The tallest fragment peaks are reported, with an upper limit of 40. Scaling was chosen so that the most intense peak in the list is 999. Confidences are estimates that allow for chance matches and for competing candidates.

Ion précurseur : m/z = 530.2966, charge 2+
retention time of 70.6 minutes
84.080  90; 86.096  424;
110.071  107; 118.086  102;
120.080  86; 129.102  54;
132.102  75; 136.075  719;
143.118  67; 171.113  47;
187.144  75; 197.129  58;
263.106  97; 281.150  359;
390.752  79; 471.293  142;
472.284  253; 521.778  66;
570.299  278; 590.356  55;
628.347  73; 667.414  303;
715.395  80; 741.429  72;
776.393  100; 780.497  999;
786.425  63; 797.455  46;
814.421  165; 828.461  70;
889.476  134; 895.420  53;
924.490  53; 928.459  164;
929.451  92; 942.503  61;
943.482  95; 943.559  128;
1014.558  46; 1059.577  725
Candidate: TLLHYISNV 0.99
Chemical formula: C49H78N12O14
Calculated monoisotopic mass: 1058.5760 Da
Error: +2.5 ppm
Matched intensity: 39%
Precursor neutral mass: 1058.579 Da
Annotated peaks: 118.09 is y1, 628.35 is b5, 741.43 is b6, 828.46 is b7, 942.50 is b8, 197.13 is b2-18, 924.49 is b8-18, 187.14 is a2, 521.78 is prec-17^2+, 1059.58 is prec, 86.10 is imm L/I, 110.07 is imm H, 136.08 is imm Y
Apparently also in the isolation window: KQTLPVIYV (2+, m/z 530.82): 281.15 is y2, 471.29 is b4, 590.36 is y5, 667.41 is b6, 780.50 is b7, 943.56 is b8

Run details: The sample originates from Homo sapiens. Experimental condition: run type: fraction series; strain: SK-N-MC expressing HLA-A*02:01; material: cells; health: Ewing sarcoma; treatment: untreated; extract: HLA class I peptides (bb7.2 immunoprecipitation); fraction: 5. Take into account that no protease digestion was applied to these peptides. Spectra from Orbitrap Fusion.